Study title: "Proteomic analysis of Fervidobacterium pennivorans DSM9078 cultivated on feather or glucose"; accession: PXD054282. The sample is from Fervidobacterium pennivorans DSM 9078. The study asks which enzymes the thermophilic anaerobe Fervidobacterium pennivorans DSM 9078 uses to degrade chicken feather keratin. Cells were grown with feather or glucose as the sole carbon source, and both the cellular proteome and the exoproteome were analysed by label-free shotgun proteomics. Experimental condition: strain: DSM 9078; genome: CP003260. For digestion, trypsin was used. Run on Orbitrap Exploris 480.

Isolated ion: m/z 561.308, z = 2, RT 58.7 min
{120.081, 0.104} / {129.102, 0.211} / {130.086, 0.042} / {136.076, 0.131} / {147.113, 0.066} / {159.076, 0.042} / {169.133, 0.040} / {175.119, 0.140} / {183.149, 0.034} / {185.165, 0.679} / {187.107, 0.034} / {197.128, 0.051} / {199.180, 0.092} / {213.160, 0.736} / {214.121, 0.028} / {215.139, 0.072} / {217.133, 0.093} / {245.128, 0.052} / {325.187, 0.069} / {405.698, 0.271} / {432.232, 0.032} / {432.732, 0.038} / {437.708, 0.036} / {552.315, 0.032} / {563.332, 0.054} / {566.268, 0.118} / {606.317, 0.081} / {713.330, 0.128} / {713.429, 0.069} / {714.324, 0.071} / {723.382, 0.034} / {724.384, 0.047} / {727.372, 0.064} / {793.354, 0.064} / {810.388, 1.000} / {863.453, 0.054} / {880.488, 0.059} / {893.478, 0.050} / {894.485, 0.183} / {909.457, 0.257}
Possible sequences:
1. VIVPFNNYR | almost certain
Formula: C53H80N14O13
Calculated monoisotopic mass: 1120.6029 Da
Cleavages seen: 5 of 8
Protein match: Phosphoenolpyruvate carboxykinase (Ferpe_0968, H9UC35)
Protein positions: 442-450
Taxon: Fervidobacterium pennivorans
Peak labels:
{120.081, 0.104} (imm F) / {129.102, 0.211} (?) / {130.086, 0.042} (?) / {136.076, 0.131} (imm Y) / {147.113, 0.066} (?) / {159.076, 0.042} (?) / {169.133, 0.040} (internal VP-CO) / {175.119, 0.140} (y1) / {183.149, 0.034} (?) / {185.165, 0.679} (a2) / {187.107, 0.034} (?) / {197.128, 0.051} (internal VP) / {199.180, 0.092} (?) / {213.160, 0.736} (b2) / {214.121, 0.028} (?) / {215.139, 0.072} (?) / {217.133, 0.093} (internal PF-CO) / {245.128, 0.052} (internal PF) / {325.187, 0.069} (?) / {405.698, 0.271} (y6^2+) / {432.232, 0.032} (?) / {432.732, 0.038} (?) / {437.708, 0.036} (?) / {552.315, 0.032} (?) / {563.332, 0.054} (?) / {566.268, 0.118} (y4) / {606.317, 0.081} (?) / {713.330, 0.128} (y5) / {713.429, 0.069} (?) / {714.324, 0.071} (?) / {723.382, 0.034} (?) / {724.384, 0.047} (?) / {727.372, 0.064} (?) / {793.354, 0.064} (y6-NH3) / {810.388, 1.000} (y6) / {863.453, 0.054} (?) / {880.488, 0.059} (?) / {893.478, 0.050} (?) / {894.485, 0.183} (?) / {909.457, 0.257} (y7)